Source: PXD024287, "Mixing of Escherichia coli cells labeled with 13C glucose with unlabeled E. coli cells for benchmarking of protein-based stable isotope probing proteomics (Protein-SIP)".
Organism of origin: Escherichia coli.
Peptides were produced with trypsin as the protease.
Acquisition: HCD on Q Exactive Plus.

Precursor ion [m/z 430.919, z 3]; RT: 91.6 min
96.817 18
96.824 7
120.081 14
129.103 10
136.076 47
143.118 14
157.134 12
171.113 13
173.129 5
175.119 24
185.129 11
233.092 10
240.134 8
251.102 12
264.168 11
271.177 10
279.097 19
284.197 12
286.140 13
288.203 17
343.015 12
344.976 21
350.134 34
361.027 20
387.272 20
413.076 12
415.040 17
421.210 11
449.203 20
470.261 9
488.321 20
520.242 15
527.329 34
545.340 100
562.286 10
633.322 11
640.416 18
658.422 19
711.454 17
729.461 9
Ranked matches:
  YDAVIALGTVIR (99%)
Modified residues: none
Explained intensity: 75%
Source protein: 6,7-dimethyl-8-ribityllumazine synthase (ribH, P61717)
Position in protein: 73-84
Organism: Escherichia coli
Order not shown by the fragments: Y1-D2
Assigned peaks:
Imm-Y	136.076
internal AV-CO	143.118
internal IA-CO	157.134
internal AV	171.113
y1	175.119
internal IA	185.129
a2	251.102
y5-H2O²⁺	264.168
y2-NH3	271.177
b2	279.097
internal AVI	284.197
internal DAV	286.140
y2	288.203
b3	350.134
y3	387.272
a4	421.210
b4	449.203
y4	488.321
y5-H2O	527.329
y5	545.340
b5	562.286
b6	633.322
y6-H2O	640.416
y6	658.422
y7-H2O	711.454
y7	729.461